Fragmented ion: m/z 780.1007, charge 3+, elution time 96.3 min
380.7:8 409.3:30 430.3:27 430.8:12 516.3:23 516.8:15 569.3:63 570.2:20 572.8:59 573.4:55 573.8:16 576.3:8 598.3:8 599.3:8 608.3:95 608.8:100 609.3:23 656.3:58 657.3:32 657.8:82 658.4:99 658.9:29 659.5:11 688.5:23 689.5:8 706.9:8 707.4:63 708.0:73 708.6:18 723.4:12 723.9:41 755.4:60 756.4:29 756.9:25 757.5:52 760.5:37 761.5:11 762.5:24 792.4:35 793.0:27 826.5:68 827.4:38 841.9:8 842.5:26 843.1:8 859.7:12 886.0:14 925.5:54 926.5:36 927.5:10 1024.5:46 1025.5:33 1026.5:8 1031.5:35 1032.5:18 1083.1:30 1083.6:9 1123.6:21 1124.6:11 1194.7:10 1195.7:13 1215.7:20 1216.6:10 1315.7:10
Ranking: {"(+304.21)-VGDLAVGDLAVVVAVSC(+57.02)PHR": 0.99}
Modified residues: a TMTpro tag on the N-terminus and carbamidomethylation on C17; Molecular formula: C96[13C]7H173N27[15N]2O30S; Theoretical neutral mass: 2337.2799 Da; Mass error: +0.1 ppm; Matched intensity: 57%; Bonds covered: 12 of 19; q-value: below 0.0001; Protein: Molybdopterin synthase catalytic subunit 1 (KY5_5322, A0A291QEW2); Order not fixed by the main ion series: V1-D3, L4-A5, V6-D8, P18-R20
Annotation: b10 2+ (608.8), b11 2+ (658.4), y7 (826.5), y4 (569.3), b12 2+ (707.4), y6 (755.4), y5 (656.3), y8 (925.5), y9 (1024.5), y7 isotope (827.4), b5 (760.5), y8 isotope (926.5), b14 2+ (792.4), b8 (1031.5), y9 isotope (1025.5), y5 isotope (657.3), y3 (409.3), y6 isotope (756.4), b13 2+ (756.9), b8 2+ (516.3), y10 (1123.6), b10 (1215.7), y4 isotope (570.2), b8 isotope (1032.5), b16 2+ (886.0), y10 isotope (1124.6), b5 isotope (761.5), b10 isotope (1216.6), y11 (1194.7), b5 2+ (380.7), b15 2+ (841.9), b3 (576.3)

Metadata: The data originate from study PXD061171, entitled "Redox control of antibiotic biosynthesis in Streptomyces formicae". Biological source: Streptomyces formicae. Sample conditions: material: whole-cell biomass; medium: SFM agar; time: 5 days growth. The digesting enzyme was trypsin. These are CID spectra acquired on Orbitrap Eclipse. Expect fragment mass errors of up to 0.5 m/z.